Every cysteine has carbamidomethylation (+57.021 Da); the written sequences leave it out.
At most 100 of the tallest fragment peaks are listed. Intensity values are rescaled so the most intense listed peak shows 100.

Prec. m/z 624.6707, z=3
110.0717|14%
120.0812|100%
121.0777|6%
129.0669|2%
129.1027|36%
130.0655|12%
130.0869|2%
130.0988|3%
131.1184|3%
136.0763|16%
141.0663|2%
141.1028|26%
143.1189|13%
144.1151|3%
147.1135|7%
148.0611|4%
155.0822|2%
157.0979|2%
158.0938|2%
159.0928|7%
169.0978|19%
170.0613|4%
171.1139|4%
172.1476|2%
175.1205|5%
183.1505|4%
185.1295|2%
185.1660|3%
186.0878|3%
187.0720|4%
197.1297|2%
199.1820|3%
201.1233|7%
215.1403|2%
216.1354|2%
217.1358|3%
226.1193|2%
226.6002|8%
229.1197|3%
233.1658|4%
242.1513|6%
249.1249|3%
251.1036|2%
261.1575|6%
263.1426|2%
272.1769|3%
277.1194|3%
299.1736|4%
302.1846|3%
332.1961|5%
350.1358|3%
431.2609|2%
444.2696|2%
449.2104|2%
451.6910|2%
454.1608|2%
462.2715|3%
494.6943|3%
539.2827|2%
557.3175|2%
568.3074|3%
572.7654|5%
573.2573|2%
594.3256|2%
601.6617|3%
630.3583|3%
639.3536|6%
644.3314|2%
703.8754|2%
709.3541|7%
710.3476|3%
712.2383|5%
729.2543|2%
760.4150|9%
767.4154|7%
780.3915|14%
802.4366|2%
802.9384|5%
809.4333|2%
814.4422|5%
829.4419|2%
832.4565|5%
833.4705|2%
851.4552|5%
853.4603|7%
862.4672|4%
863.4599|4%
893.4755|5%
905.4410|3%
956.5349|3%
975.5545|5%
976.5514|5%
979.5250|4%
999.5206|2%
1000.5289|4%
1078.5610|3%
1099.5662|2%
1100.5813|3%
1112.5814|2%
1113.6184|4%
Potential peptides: {"GIKPSFTTFLADYVANK": "99%"}
Modifications: none
Formula: C88H134N20O25
Theoretical neutral mass: 1870.9829 Da
Mass error: +3.9 ppm
Bonds covered: 12 of 16
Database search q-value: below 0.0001
Measured neutral mass: 1870.990 Da
Residues whose order the peaks leave open: G1-I2, K3-S5
Annotation: y(1) at 147.11, y(2) at 261.16, y(3) at 332.20, y(4) at 431.26, y(4)++ at 216.14, y(5) at 594.33, y(6) at 709.35, y(7) at 780.39, y(8) at 893.48, y(15)++ at 851.46, b(2) at 171.11, b(5)++ at 242.15, b(6) at 630.36, b(8) at 832.46, b(9) at 979.53, b(16)++ at 863.46, y(1)-H2O at 129.10, y(1)-NH3 at 130.09, b(3)-H2O++ at 141.10, b(8)-H2O at 814.44, a(2) at 143.12, int. AN-CO at 158.09, int. LA at 185.13, int. AN at 186.09, int. AD at 187.07, int. FT at 249.12, int. YV at 263.14, int. ADY at 350.14, immonium F at 120.08, immonium Y at 136.08

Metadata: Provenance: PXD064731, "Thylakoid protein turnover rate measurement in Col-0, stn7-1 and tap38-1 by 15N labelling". Species: Arabidopsis thaliana. Experimental condition: strain: Col-0; genotype: wild type; treatment: 15N metabolic labelling. Protease: trypsin. Acquisition details: instrument Orbitrap Exploris 240, fragmentation HCD.